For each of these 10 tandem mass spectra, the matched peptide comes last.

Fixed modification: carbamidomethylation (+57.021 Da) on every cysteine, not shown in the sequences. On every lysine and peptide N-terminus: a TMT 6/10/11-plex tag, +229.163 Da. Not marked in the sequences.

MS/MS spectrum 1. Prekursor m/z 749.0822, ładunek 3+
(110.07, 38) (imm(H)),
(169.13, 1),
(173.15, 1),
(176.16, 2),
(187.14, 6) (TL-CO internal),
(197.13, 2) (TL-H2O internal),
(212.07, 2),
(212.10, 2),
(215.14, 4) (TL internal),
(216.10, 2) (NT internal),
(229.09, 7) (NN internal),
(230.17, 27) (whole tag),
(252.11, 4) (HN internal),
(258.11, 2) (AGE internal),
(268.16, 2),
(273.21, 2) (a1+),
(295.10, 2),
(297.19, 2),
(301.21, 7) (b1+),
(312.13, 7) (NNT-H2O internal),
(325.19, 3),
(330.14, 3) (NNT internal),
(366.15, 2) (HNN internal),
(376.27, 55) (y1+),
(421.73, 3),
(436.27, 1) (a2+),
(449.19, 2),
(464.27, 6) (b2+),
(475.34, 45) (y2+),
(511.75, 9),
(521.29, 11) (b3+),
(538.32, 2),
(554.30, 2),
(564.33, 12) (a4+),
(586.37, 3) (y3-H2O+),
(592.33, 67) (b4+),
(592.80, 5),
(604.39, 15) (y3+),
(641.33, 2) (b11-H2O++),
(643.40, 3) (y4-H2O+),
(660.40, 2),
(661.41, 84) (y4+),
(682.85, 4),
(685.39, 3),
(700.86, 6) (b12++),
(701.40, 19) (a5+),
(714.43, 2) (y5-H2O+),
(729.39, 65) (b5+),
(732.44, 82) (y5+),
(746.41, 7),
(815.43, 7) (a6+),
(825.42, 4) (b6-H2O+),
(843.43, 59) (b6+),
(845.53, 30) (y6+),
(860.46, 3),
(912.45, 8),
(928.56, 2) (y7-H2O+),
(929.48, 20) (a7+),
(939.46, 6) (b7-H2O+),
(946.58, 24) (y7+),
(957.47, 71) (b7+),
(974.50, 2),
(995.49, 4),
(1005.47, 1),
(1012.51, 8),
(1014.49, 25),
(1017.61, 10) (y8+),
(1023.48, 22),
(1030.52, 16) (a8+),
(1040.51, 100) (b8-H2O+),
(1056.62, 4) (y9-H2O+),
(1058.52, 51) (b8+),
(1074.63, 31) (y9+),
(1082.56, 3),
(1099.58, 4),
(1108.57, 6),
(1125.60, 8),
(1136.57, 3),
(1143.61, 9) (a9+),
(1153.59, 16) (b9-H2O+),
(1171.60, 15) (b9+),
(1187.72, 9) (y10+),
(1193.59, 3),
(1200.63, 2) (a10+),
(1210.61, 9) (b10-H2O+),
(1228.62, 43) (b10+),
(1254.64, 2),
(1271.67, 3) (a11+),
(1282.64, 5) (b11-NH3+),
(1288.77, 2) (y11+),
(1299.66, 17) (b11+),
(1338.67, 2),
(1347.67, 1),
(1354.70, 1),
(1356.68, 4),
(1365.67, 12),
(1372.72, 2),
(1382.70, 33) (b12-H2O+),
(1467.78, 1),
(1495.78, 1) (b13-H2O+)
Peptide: AYGAHNNTLGATLAGEVK (99%)
Observed mass: 2244.225 Da | Order not shown by the fragments: none

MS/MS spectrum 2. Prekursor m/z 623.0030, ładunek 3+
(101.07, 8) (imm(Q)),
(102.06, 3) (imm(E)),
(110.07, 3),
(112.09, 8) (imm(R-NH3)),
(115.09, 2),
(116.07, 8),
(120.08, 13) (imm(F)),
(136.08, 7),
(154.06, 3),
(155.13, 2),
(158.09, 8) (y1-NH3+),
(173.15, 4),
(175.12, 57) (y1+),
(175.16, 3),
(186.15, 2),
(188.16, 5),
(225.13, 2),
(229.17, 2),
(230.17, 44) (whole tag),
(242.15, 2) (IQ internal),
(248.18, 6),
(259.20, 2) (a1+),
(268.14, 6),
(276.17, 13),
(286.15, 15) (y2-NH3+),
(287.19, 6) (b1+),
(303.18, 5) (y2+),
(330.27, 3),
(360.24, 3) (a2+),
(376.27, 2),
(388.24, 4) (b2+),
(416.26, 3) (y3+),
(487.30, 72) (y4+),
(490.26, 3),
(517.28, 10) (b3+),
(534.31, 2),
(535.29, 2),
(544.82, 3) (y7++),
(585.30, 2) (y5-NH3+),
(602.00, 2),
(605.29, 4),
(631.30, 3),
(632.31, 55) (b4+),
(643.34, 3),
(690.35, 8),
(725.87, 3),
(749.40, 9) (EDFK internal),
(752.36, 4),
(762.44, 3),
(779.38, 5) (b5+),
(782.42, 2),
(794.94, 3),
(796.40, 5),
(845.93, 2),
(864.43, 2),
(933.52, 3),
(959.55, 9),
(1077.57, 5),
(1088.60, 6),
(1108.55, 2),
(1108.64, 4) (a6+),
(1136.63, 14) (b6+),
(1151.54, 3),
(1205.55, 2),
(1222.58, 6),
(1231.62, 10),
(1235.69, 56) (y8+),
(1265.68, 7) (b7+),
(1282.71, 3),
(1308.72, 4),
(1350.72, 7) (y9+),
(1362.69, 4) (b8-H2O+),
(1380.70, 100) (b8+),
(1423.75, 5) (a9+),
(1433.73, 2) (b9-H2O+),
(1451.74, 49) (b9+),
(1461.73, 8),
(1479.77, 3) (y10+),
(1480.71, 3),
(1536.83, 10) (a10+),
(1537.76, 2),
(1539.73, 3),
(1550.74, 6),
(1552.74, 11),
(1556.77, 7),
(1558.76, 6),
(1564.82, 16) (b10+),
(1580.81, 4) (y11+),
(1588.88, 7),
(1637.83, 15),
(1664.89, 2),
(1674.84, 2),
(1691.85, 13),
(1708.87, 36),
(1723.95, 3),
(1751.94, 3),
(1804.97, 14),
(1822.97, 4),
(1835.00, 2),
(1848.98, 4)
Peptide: GTEDFKEDAIQR (99%)
Observed mass: 1865.987 Da | Order not shown by the fragments: none

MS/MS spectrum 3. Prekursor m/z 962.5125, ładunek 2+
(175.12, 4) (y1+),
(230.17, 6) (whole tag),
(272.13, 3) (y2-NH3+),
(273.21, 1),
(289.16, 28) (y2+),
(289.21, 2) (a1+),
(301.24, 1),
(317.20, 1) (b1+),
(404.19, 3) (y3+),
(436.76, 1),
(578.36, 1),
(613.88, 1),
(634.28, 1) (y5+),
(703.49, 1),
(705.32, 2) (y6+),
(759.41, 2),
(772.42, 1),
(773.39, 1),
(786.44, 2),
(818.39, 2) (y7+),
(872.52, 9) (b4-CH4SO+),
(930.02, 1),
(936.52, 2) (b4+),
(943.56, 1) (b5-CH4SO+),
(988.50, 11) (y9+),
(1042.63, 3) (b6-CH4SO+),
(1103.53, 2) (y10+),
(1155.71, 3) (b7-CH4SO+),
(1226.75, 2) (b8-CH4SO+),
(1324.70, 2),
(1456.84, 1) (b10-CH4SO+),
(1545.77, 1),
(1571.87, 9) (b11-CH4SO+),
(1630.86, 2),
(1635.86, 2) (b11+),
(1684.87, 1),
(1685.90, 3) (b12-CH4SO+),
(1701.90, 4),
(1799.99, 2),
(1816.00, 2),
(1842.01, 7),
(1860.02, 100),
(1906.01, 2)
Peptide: SM[Oxidation]KDAVLATEDNR (99%)
Observed mass: 1923.010 Da | Order not shown by the fragments: M2-K3, A5-V6, T9-E10

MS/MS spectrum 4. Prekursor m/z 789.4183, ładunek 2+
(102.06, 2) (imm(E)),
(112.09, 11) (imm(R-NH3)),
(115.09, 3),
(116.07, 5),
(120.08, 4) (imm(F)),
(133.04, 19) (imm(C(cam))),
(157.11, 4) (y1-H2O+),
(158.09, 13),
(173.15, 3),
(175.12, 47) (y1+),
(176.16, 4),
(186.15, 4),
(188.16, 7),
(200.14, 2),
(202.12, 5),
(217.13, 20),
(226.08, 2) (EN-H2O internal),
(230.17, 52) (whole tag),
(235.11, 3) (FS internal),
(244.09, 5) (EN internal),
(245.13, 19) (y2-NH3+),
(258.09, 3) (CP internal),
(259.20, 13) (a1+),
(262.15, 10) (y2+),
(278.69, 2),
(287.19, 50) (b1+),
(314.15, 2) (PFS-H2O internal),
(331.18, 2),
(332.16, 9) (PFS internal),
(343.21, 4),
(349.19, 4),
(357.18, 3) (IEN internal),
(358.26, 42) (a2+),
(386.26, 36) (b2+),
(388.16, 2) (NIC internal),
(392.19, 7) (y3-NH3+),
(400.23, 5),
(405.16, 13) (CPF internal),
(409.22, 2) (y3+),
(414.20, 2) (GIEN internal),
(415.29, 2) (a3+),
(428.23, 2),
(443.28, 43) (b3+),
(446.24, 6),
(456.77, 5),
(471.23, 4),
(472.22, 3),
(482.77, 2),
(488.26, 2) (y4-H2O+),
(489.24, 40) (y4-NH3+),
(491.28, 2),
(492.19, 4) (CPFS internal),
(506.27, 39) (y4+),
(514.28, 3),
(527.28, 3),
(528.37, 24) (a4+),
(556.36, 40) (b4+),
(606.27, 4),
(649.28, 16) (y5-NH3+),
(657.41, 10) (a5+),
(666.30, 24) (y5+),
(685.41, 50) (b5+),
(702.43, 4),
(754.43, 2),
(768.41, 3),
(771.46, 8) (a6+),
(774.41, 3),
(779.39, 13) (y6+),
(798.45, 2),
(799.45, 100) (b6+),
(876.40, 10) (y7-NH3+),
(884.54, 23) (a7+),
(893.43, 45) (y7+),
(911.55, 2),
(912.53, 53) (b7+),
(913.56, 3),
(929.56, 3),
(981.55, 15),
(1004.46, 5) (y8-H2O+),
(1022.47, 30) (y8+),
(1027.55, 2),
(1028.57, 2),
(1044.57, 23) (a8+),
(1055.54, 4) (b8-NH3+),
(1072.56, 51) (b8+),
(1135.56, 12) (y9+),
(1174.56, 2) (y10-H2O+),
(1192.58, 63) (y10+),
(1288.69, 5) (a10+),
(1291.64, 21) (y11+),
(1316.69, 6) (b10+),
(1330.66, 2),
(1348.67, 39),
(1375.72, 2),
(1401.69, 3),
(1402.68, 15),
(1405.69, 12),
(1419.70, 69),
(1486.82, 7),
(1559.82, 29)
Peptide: GVGIENICPFSR (99%)
Observed mass: 1576.822 Da | Order not shown by the fragments: none

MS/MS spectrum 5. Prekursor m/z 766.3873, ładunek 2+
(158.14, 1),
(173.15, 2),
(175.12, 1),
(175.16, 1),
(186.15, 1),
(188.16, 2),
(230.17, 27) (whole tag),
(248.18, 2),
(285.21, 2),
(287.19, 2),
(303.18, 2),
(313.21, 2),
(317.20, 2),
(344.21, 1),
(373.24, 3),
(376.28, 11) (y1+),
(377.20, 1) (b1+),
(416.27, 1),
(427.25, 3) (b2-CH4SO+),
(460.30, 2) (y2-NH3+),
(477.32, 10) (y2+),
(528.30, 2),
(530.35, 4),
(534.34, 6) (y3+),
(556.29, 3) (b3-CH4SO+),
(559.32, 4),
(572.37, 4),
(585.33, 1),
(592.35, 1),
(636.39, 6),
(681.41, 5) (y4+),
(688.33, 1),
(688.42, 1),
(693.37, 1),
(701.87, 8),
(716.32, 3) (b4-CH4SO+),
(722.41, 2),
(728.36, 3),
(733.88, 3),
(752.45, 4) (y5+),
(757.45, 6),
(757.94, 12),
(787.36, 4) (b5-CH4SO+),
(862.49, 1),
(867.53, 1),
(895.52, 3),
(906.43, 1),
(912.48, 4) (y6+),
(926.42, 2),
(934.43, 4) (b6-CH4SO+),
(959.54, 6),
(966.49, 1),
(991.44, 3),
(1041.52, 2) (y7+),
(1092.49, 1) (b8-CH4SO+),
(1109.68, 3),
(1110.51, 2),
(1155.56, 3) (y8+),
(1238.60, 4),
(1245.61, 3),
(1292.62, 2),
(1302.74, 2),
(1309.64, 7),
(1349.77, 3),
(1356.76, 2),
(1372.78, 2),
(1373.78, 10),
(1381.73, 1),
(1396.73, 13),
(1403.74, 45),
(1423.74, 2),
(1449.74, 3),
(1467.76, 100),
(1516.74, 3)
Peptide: M[Oxidation]NECAFGTK (90%)
Observed mass: 1530.760 Da | Order not shown by the fragments: none

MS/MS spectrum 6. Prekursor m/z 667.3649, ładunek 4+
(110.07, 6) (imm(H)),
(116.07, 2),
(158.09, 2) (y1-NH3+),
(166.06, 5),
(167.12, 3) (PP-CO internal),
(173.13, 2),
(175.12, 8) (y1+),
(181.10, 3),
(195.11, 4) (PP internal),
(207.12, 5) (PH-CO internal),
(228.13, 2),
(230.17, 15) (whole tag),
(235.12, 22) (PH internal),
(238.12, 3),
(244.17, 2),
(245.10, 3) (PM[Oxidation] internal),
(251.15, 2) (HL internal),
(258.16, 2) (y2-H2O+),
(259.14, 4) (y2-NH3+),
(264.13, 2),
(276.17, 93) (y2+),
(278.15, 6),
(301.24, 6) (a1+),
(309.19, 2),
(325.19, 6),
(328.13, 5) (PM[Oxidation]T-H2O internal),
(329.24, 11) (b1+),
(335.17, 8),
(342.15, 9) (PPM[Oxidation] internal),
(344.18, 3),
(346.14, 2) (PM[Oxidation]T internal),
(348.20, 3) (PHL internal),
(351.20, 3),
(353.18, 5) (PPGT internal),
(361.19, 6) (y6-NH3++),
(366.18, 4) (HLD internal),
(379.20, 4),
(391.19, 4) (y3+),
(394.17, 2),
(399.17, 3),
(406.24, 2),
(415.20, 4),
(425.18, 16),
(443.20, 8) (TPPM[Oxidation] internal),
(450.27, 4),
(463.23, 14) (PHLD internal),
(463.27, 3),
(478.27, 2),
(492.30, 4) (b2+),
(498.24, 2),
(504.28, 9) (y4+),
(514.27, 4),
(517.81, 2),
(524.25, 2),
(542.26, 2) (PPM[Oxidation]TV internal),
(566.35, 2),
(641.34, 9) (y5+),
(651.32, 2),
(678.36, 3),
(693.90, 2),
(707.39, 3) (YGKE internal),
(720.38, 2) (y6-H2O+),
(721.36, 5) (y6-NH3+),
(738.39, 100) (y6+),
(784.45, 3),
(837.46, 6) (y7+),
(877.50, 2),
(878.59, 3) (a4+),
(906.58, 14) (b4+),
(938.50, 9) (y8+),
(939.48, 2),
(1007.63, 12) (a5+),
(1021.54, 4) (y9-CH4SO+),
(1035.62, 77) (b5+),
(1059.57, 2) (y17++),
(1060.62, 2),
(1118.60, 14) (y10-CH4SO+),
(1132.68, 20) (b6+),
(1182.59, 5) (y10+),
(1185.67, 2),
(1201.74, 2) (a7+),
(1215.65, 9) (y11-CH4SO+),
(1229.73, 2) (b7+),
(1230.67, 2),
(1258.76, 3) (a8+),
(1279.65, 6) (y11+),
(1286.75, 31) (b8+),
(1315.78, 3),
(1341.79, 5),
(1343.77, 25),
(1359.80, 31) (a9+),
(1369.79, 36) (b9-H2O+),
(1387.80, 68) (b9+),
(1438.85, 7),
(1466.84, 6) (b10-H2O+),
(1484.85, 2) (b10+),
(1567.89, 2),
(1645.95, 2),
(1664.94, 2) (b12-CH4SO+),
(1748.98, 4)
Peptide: VYGKEPPGTPPM[Oxidation]TVPHLDTR (99%)
Protein's organism: Staphylococcus aureus | Observed mass: 2665.430 Da | Order not shown by the fragments: P11-M12

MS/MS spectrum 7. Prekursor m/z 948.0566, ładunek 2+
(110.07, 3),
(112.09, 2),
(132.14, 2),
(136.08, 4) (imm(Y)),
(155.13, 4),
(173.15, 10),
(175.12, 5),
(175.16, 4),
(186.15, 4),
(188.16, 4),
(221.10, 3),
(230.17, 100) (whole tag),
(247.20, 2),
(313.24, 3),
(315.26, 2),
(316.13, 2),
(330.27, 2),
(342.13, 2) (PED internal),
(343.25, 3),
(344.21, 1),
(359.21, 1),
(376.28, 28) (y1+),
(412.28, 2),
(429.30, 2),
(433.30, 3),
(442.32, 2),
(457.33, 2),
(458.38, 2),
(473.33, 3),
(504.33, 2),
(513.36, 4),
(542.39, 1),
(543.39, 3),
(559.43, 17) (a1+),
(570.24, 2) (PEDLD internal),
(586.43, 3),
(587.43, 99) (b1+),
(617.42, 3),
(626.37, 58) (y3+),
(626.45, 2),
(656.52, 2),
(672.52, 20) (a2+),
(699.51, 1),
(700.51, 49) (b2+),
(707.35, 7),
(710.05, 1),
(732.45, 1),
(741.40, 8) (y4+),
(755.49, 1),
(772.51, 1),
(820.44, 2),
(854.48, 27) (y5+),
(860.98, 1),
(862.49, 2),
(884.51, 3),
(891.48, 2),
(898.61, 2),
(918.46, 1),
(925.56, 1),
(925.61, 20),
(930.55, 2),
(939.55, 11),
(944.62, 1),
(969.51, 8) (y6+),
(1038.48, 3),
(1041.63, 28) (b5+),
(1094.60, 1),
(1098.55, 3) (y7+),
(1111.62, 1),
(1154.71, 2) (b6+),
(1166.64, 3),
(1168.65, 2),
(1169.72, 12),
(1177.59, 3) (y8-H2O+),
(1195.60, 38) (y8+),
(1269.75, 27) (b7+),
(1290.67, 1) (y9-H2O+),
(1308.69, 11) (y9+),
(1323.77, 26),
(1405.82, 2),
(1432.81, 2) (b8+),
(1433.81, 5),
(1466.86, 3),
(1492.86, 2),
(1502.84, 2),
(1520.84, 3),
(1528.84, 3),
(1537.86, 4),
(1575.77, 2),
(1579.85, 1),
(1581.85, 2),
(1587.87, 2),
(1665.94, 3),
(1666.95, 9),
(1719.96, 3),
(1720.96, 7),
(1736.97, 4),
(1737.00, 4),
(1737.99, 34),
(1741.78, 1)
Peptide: KIPEDLDYSK (99%)
Protein's organism: Staphylococcus aureus | Observed mass: 1894.099 Da | Order not shown by the fragments: none

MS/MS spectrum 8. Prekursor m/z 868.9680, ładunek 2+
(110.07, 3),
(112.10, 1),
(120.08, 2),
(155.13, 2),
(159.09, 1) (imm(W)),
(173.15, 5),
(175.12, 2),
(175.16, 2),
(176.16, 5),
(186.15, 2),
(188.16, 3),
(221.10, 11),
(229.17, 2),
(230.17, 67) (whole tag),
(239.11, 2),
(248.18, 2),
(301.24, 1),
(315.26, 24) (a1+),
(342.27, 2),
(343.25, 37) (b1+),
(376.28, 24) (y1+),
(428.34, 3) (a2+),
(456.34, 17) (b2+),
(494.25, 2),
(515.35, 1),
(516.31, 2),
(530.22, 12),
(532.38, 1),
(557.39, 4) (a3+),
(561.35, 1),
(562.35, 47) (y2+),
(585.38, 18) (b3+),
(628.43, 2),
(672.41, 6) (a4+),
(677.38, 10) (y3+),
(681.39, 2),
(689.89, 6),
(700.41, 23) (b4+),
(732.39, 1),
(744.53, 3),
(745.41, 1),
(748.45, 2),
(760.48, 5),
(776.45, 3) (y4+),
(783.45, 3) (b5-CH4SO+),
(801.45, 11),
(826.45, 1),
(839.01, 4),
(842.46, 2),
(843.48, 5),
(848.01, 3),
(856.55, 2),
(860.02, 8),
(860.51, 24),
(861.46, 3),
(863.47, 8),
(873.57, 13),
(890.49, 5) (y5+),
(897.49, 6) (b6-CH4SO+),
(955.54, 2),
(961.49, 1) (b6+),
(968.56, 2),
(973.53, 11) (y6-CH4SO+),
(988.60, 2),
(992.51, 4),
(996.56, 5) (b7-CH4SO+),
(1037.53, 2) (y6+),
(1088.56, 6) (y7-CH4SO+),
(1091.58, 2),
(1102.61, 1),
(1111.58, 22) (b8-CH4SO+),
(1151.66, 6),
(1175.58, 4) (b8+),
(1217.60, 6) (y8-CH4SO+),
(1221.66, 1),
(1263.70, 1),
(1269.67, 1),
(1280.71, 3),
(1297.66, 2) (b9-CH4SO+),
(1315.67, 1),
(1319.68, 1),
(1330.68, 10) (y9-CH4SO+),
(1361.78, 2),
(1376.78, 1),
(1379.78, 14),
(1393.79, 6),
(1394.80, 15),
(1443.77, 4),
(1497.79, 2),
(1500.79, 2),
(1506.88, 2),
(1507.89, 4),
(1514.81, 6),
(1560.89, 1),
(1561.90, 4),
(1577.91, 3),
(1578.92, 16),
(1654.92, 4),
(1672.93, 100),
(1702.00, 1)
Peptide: ILEDM[Oxidation]NVDWK (99%)
Protein's organism: Staphylococcus aureus | Observed mass: 1735.921 Da | Order not shown by the fragments: none

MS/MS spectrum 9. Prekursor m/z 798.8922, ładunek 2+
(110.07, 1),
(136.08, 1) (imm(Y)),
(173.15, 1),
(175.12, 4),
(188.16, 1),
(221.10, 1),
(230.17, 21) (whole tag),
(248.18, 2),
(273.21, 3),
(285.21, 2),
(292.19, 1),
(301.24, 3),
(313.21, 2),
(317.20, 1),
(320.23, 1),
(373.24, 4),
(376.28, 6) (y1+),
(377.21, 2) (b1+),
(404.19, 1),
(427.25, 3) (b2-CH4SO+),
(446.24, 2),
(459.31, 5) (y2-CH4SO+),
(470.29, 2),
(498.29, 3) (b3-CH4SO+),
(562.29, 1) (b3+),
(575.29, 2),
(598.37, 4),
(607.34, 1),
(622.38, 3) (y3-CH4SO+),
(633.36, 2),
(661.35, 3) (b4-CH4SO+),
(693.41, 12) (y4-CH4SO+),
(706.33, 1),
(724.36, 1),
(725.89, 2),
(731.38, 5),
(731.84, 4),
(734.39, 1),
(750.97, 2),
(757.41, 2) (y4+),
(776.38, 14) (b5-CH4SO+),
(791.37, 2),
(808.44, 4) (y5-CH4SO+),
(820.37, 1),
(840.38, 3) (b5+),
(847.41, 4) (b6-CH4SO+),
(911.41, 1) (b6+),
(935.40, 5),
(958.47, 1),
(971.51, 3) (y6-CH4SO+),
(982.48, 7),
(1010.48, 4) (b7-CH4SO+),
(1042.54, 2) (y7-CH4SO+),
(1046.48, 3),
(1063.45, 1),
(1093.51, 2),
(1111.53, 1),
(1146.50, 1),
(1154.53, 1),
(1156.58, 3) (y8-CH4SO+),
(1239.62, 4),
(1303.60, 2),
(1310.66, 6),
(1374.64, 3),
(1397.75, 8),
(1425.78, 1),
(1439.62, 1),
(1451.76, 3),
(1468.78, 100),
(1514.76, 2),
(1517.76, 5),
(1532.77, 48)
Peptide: M[Oxidation]NAYDAYM[Oxidation]K (90%)
Protein's organism: Staphylococcus aureus | Observed mass: 1595.770 Da | Order not shown by the fragments: N2-A3, Y4-D5, Y7-M8

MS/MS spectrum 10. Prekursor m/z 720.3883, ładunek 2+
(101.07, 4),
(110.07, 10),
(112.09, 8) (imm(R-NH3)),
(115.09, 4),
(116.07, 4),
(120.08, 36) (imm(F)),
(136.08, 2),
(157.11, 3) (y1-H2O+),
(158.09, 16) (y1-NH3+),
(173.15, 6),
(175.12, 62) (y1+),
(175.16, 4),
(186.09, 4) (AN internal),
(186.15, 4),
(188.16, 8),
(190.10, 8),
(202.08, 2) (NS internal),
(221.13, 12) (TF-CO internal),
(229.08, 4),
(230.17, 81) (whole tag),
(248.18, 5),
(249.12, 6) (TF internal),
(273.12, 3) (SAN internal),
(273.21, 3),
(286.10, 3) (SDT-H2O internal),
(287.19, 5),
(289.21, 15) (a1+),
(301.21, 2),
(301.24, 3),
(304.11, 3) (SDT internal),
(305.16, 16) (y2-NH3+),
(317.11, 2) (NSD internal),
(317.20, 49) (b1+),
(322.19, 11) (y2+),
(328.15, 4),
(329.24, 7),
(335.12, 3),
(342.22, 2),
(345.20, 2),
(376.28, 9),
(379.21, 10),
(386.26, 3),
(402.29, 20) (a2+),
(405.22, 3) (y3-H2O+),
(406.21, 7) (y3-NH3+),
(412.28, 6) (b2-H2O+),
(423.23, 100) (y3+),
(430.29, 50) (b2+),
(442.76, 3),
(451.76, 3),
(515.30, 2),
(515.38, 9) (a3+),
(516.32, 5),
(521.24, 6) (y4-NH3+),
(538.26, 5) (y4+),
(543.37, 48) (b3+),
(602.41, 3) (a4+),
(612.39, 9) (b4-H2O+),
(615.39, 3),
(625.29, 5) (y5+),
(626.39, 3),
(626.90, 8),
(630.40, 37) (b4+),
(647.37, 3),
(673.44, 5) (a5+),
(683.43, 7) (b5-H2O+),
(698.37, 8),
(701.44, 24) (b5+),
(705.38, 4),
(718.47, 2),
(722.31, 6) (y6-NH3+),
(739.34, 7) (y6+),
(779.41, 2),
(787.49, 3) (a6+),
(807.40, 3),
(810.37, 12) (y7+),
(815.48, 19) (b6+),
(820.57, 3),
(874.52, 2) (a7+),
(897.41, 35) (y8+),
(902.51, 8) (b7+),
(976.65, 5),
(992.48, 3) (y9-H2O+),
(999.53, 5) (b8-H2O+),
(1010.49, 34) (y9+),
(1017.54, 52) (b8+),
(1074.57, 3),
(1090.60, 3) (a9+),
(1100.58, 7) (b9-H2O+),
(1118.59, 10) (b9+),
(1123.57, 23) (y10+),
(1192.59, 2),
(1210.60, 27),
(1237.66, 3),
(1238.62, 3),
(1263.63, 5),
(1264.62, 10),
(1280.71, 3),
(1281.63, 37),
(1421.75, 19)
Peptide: SLLSANSDTFR (99%)
Protein's organism: Staphylococcus aureus | Observed mass: 1438.762 Da | Order not shown by the fragments: none

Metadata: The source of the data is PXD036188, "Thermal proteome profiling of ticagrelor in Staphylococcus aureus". Source organism: Staphylococcus aureus. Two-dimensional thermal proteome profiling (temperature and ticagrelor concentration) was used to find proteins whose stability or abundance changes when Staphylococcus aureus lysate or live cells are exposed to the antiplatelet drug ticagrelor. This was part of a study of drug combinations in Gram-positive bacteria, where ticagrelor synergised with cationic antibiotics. The protease here was trypsin. The peptides were measured on Q Exactive.